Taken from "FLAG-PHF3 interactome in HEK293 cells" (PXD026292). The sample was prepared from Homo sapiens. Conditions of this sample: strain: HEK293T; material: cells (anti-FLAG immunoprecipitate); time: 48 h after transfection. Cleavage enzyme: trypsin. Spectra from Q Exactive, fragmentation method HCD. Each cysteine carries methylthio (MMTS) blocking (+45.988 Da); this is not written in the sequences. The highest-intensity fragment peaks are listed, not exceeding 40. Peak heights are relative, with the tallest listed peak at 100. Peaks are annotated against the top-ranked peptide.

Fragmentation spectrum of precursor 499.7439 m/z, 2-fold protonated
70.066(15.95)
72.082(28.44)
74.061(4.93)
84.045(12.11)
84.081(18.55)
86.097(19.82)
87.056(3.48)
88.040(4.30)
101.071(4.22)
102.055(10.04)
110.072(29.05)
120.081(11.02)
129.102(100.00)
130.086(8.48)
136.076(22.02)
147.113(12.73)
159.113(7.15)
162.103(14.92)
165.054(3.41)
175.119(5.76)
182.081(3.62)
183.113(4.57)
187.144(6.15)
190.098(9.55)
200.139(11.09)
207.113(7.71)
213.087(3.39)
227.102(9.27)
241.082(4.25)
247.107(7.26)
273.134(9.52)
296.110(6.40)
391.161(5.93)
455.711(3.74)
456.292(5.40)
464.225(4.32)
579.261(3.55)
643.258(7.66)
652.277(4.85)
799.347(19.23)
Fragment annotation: 147.113 y1 +K; 296.110 y2 +C; 652.277 y5 +ENL; 799.347 y6 +F; 464.225 y7++ +K; 200.139 b2 +AK; 129.102 y1-H2O; 130.086 y1-NH3; 455.711 y7-NH3++; 183.113 b2-NH3; 391.161 int FEN; 84.045 Imm-E-H2O; 84.081 Imm-K-NH3; 86.097 Imm-L/I; 87.056 Imm-N; 102.055 Imm-E; 120.081 Imm-F
Candidate sequences:
1. AKFENLCK: 99%
Modifications: only the fixed ones
Chemical formula: C43H71N11O12S2
Calculated monoisotopic mass: 997.4725 Da
Matched intensity: 54%
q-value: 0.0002
Observed mass: 997.473 Da